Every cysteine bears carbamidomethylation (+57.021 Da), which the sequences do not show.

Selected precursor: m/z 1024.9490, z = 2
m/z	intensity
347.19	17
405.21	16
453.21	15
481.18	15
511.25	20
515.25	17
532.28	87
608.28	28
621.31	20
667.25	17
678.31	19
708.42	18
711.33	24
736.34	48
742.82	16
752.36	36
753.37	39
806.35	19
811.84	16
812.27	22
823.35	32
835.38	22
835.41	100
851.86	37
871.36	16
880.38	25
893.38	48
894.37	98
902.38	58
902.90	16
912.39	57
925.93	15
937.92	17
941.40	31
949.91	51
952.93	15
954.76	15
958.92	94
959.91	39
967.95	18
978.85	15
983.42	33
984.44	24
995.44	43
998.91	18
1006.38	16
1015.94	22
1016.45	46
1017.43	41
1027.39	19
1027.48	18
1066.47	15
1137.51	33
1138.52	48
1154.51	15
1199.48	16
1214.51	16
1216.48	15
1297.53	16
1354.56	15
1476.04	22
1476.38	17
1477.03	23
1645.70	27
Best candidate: NGGEIHQVCAACGYQGTIN
Confidence in the match: confident, 99%
Monoisotopic mass: 2047.8840 Da | Precursor mass error: -0.3 ppm | Matched intensity: 60% | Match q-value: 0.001 | Precursor neutral mass: 2047.883 Da | Peptide ends: one end was not made by the enzyme | Residues whose order the peaks leave open: G2-H6
Identified fragments: 835.41 = b8; 894.37 = y8-H2O; 958.92 = b18²⁺; 532.28 = y5; 902.38 = b17²⁺; 912.39 = y8; 949.91 = b18-H2O²⁺; 893.38 = b17-H2O²⁺; 736.34 = b7; 1016.45 = p-NH3²⁺; 995.44 = b9; 851.86 = b16²⁺; 752.36 = y7; 1137.51 = b11; 983.42 = y9; 823.35 = b15²⁺; 608.28 = b6; 1645.70 = b15; 1015.94 = p-H2O²⁺; 678.31 = y6-NH3; 967.95 = y18²⁺; 347.19 = y3; 515.25 = y5-NH3; 1214.51 = y11; 1297.53 = b12; 1354.56 = b13; 1066.47 = b10; 453.21 = b5-H2O

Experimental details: Source species: Adineta vaga. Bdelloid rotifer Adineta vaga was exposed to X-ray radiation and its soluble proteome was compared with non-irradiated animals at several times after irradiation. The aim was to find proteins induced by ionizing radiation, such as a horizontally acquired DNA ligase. Sample details: material: whole animal soluble protein extract. Digestion of the proteins employed trypsin. For these measurements the instrument was timsTOF Pro.